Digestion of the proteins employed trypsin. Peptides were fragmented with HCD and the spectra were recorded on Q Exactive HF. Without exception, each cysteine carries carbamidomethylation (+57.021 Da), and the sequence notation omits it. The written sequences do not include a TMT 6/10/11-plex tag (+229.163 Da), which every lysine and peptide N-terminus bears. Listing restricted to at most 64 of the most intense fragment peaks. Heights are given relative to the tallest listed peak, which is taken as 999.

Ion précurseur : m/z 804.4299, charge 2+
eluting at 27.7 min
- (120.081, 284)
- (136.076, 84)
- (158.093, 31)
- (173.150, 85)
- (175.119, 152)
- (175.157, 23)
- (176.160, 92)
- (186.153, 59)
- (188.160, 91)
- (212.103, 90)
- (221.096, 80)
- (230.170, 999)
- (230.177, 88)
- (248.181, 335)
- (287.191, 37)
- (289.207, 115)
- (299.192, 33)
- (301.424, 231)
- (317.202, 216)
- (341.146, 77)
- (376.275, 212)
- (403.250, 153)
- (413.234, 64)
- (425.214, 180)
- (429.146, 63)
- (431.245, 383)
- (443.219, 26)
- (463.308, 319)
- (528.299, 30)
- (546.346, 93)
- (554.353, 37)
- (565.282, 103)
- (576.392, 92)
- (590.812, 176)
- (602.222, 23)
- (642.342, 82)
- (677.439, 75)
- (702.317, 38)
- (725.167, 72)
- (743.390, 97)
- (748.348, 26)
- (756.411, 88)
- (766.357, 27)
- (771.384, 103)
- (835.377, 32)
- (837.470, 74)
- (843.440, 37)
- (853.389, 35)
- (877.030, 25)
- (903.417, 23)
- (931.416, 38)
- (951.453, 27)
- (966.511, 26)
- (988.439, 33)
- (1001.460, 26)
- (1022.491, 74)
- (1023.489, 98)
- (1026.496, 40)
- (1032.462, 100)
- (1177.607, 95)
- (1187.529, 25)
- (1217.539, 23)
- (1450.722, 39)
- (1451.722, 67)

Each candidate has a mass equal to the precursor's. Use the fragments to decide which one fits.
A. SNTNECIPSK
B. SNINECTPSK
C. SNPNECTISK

Selected: C, SNPNECTISK.

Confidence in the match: almost certain
Peak annotations: {"y1 +K": 376.28, "y2 +S": 463.31, "y3 +I": 576.39, "y4 +T": 677.44, "y5 +C": 837.47, "y6 +E": 966.51, "y8 +PN": 1177.61, "b1 +S": 317.20, "b2 +N": 431.25, "b3 +P": 528.30, "b4 +N": 642.34, "b5 +E": 771.38, "b6 +C": 931.42, "b7 +T": 1032.46, "b2-H2O": 413.23, "a1": 289.21, "a2": 403.25, "a5": 743.39, "a6": 903.42, "PNE internal": 341.15, "PNECT internal": 602.22, "intact tag": 230.17}